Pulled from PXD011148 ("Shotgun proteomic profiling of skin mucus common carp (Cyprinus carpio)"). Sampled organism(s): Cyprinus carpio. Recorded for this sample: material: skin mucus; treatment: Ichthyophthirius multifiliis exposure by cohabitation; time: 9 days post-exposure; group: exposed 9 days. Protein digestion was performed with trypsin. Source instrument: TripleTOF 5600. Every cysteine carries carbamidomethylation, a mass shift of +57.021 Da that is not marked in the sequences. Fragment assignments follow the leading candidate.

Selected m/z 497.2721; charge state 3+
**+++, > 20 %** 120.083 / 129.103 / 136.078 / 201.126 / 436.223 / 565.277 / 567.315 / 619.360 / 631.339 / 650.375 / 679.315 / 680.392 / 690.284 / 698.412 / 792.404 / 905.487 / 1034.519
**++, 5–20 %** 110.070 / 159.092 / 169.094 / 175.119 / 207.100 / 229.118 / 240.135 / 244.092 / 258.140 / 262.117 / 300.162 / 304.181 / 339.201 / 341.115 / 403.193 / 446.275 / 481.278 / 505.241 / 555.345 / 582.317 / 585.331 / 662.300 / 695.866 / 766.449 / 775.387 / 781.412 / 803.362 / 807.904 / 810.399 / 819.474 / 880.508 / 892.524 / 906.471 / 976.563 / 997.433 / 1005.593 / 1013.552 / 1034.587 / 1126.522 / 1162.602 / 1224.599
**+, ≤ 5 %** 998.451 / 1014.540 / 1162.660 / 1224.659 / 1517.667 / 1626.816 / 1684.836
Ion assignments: y1+ = 175.119; y3+ = 436.223; y4+ = 565.277; y5+ = 679.315; y6+ = 792.404; y7+ = 905.487; y8+ = 1034.519; y9+ = 1162.602; y10++ = 631.339; y11++ = 695.866; b2+ = 229.118; b5+ = 585.331; b6+ = 698.412; y5-NH3+ = 662.300; y6-NH3+ = 775.387; b5-H2O+ = 567.315; b6-H2O+ = 680.392; a2+ = 201.126; int NE = 244.092; int NF = 262.117; F immonium = 120.083
Putative IDs:
1. VEVKEIINENFR: 99%
Molecular formula: C66H108N18O21 | Error: +0.6 ppm | Explained intensity: 50% | Bond coverage: 10 of 11 | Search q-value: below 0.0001 | Observed mass: 1488.794 Da | Order taken from the database: N10-F11